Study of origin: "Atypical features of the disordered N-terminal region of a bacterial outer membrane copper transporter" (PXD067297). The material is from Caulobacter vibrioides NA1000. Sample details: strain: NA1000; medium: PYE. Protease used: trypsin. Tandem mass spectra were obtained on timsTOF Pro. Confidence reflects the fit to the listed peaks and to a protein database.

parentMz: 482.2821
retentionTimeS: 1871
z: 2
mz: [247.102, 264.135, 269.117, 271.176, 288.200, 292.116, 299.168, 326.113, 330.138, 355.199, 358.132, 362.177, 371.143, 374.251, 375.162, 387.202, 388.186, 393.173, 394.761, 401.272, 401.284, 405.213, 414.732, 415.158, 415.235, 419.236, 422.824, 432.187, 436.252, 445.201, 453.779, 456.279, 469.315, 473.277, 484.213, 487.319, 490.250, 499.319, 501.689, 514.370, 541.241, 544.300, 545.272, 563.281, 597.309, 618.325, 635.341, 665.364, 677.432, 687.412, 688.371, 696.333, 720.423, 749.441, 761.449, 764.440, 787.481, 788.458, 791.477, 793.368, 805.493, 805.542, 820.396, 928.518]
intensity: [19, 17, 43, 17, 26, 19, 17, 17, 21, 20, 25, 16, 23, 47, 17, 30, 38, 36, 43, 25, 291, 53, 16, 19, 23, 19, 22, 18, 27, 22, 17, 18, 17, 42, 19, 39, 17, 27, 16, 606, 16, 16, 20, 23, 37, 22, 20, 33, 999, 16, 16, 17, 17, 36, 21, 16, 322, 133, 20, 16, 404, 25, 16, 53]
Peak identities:
271.176 → y2-NH3
288.200 → y2
375.162 → TQY-H2O internal
393.173 → TQY internal
401.284 → y3
405.213 → QYI internal
432.187 → b4-H2O
453.779 → y7²⁺
473.277 → prec-H2O²⁺
514.370 → y4
545.272 → b5-H2O
563.281 → b5
677.432 → y5
788.458 → y6-NH3
805.493 → y6
Best candidate: GTQYILIR - 99%
Mods: none
Molecular formula: C44H74N12O12
Calculated monoisotopic mass: 962.5549 Da
Bonds covered: 6 of 7
Protein: Large ribosomal subunit protein bL9 (rplI, B8GVN4)
Protein's organism: Caulobacter vibrioides
Residues whose order the peaks leave open: I7-R8